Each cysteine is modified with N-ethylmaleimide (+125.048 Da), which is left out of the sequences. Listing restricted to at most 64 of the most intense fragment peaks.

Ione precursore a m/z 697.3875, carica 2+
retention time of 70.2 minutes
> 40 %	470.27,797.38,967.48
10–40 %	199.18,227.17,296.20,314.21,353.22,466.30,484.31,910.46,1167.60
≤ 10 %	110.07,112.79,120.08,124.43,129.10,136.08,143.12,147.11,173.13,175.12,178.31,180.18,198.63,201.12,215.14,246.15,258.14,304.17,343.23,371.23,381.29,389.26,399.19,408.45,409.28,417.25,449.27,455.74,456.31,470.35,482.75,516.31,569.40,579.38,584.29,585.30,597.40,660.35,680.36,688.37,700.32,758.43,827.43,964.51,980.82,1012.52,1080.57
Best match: LLSLGLPDDPPTR - 99%
PTMs: none; Elemental formula: C62H104N16O20; Monoisotopic mass: 1392.7613 Da; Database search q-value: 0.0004; Source protein: AN1-type domain-containing protein (FGENESH: predicted gene_1.544, A0A0K3C776); Protein positions: 279-291; Neutral mass: 1392.760 Da; Stretches of unproven order: P10-T12
Ions assigned:
- 173.13: internal-LS-CO
- 175.12: y1
- 199.18: a2
- 201.12: internal-LS
- 227.17: b2
- 258.14: internal-SLG
- 296.20: b3-H2O
- 314.21: b3
- 371.23: internal-LSLG
- 399.19: y7++
- 409.28: b4-H2O
- 455.74: y8++
- 456.31: a5
- 466.30: b5-H2O
- 470.27: y4
- 484.31: b5
- 569.40: a6
- 579.38: b6-H2O
- 585.30: y5
- 597.40: b6
- 700.32: y6
- 797.38: y7
- 910.46: y8
- 967.48: y9
- 1080.57: y10
- 1167.60: y11

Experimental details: Organisms in this study: Yarrowia lipolytica and Rhodotorula toruloides. The sample: strain: IFO0880; material: cells; method: label-free data-dependent acquisition, Orbitrap Fusion Lumos. Proteins were cut into peptides with trypsin. Acquired with HCD fragmentation.